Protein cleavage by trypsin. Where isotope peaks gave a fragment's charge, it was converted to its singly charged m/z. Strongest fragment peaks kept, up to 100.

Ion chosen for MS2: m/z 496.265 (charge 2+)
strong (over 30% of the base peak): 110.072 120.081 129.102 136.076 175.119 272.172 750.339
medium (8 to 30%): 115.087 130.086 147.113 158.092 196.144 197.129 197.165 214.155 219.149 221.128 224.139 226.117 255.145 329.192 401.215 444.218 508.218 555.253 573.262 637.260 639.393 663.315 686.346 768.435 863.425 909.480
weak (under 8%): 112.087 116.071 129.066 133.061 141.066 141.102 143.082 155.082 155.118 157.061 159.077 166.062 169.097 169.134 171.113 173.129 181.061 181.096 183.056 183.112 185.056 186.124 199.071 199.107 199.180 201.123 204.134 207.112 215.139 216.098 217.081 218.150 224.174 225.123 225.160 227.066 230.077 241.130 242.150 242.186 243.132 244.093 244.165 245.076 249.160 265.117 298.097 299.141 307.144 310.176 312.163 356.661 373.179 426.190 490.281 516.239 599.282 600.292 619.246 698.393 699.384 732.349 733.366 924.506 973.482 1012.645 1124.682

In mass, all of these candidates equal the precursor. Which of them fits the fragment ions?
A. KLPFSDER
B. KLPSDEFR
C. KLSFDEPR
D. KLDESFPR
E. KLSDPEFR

The answer is C.

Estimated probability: 99%
Peak identities:
112.087,R-NH3 immonium
120.081,F immonium
158.092,y1-NH3+
175.119,y1+
224.174,b2-H2O+
225.160,b2-NH3+
242.186,b2+
255.145,y2-NH3+
272.172,y2+
401.215,y3+
516.239,y4+
663.315,y5+
750.339,y6+
863.425,y7+